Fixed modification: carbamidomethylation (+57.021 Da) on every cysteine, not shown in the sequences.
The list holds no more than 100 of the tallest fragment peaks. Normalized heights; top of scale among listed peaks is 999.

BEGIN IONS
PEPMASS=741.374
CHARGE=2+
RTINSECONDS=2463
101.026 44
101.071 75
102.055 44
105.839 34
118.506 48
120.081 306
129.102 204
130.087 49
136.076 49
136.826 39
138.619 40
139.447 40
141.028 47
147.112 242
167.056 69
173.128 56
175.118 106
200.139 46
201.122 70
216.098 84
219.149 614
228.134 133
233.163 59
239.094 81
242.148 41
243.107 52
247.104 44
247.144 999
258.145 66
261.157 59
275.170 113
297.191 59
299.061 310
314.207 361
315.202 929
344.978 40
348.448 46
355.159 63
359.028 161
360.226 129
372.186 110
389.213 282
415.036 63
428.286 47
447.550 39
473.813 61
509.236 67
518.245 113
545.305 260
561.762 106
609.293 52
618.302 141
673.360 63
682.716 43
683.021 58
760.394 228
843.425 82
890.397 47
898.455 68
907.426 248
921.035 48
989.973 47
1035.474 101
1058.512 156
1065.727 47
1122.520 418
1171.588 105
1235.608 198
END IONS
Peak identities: 247.144: b2; 219.149: a2; 1122.520: y10; 120.081: F immonium; 389.213: y3; 545.305: y5; 907.426: y8; 147.112: y1; 760.394: y7; 129.102: y1-H2O; 1235.608: y11; 1058.512: y10-CH4SO; 618.302: y11++; 360.226: b3; 275.170: y2; 518.245: y9++; 372.186: y3-NH3; 561.762: y10++; 216.098: internal SQ; 843.425: y8-CH4SO; 101.071: Q immonium; 201.122: internal LS; 509.236: y9-H2O++; 258.145: y2-NH3; 673.360: y6; 233.163: internal FL-CO; 261.157: internal FL; 173.128: internal LS-CO; 243.107: internal NQ; 609.293: y11-H2O++; 130.087: y1-NH3; 890.397: y8-NH3
First choice: VFLSQM(+15.99)SQGVNQK
Confidence in the match: very strong
Theoretical neutral mass: 1480.7344 Da
Bond coverage: 10 of 12
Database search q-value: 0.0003
Measured neutral mass: 1480.733 Da
Stretches of unproven order: V1-F2, G9-V10

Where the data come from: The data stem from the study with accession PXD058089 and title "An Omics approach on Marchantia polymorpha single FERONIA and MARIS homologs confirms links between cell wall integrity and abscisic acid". Sample source (organism): Marchantia polymorpha. Sample details: run type: fraction series; material: thallus with rhizoids; pooled conditions: Tak-1, Tak-2, Mpfer-1, Mpmri-1; extract: strong cation exchange fractionation; fraction: SCX fraction 5. The enzyme used for digestion was trypsin. Recorded with HCD fragmentation (instrument: Q Exactive Plus).